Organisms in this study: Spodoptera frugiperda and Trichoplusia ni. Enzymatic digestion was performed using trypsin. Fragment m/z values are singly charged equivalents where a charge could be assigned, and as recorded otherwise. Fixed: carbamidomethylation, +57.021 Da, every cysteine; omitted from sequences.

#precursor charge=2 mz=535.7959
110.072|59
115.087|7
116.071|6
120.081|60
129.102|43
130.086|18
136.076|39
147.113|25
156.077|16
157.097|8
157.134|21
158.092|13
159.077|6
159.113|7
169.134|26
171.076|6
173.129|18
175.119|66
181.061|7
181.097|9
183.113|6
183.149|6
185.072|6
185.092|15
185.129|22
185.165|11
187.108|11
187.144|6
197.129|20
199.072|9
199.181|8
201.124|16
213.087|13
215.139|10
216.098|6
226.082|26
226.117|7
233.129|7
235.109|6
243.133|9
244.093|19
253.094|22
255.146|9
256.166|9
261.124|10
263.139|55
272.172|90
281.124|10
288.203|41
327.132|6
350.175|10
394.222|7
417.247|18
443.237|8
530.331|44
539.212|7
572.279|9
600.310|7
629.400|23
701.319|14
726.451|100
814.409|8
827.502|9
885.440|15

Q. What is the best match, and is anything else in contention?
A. ENTPVIELR
Confidence in the match: 99%
Next best: -

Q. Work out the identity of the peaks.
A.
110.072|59 ?
115.087|7 ?
116.071|6 ?
120.081|60 ?
129.102|43 ?
130.086|18 ?
136.076|39 ?
147.113|25 ?
156.077|16 ?
157.097|8 ?
157.134|21 ?
158.092|13 y(1)-NH3
159.077|6 ?
159.113|7 ?
169.134|26 ?
171.076|6 ?
173.129|18 ?
175.119|66 y(1)
181.061|7 ?
181.097|9 ?
183.113|6 ?
183.149|6 ?
185.072|6 ?
185.092|15 ?
185.129|22 ?
185.165|11 ?
187.108|11 ?
187.144|6 ?
197.129|20 ?
199.072|9 ?
199.181|8 ?
201.124|16 ?
213.087|13 ?
215.139|10 ?
216.098|6 a(2)
226.082|26 b(2)-H2O
226.117|7 ?
233.129|7 ?
235.109|6 ?
243.133|9 ?
244.093|19 b(2)
253.094|22 ?
255.146|9 ?
256.166|9 ?
261.124|10 ?
263.139|55 ?
272.172|90 ?
281.124|10 ?
288.203|41 y(2)
327.132|6 b(3)-H2O
350.175|10 ?
394.222|7 ?
417.247|18 y(3)
443.237|8 ?
530.331|44 y(4)
539.212|7 ?
572.279|9 ?
600.310|7 ?
629.400|23 y(5)
701.319|14 ?
726.451|100 y(6)
814.409|8 ?
827.502|9 y(7)
885.440|15 ?

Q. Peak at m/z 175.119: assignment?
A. Ion y(1) is the peak at m/z 175.119: the last residue (R), charge 1+.

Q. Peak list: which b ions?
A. b2.